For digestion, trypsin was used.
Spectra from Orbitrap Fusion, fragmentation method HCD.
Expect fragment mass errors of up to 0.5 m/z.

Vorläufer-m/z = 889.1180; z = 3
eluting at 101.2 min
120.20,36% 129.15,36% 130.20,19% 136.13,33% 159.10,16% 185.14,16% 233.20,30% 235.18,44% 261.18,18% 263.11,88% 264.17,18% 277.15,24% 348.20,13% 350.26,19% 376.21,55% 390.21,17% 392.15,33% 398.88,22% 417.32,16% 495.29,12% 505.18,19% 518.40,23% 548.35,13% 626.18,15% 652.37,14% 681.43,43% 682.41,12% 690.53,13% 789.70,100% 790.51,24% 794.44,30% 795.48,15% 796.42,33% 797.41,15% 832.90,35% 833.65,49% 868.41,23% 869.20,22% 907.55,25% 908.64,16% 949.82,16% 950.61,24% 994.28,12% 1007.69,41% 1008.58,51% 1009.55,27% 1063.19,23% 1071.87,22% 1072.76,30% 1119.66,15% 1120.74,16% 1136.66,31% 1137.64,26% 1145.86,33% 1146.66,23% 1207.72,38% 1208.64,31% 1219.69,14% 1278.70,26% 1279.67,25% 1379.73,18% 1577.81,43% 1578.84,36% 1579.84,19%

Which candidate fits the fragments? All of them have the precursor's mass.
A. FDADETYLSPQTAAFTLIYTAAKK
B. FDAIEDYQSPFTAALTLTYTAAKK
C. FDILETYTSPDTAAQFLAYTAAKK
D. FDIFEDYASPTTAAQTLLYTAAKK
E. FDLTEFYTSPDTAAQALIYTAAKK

Answer: D
Ion matches (b and y): 9 for A, 6 for B, 6 for C, 23 for D and 8 for E.

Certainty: 0.99
Peak assignments:
120.20	immonium F
129.15	y1-H2O
136.13	immonium Y
235.18	a2
263.11	b2
348.20	a3
376.21	b3
417.32	y4
495.29	a4
505.18	b4-H2O or y9^2
518.40	y5
652.37	b5
681.43	y6
682.41	y6 isotope
690.53	y13^2
789.70	y15^2
794.44	y7
795.48	y7 isotope
832.90	y16^2
868.41	y17^2
907.55	y8
908.64	y8 isotope
949.82	y18^2
1007.69	y19^2
1008.58	y9
1009.55	y9 isotope
1063.19	y20-H2O^2
1071.87	y20^2
1119.66	y10-NH3
1136.66	y10
1137.64	y10 isotope
1145.86	y21^2
1207.72	y11
1208.64	y11 isotope
1278.70	y12
1279.67	y12 isotope
1379.73	y13
1577.81	y15
1578.84	y15 isotope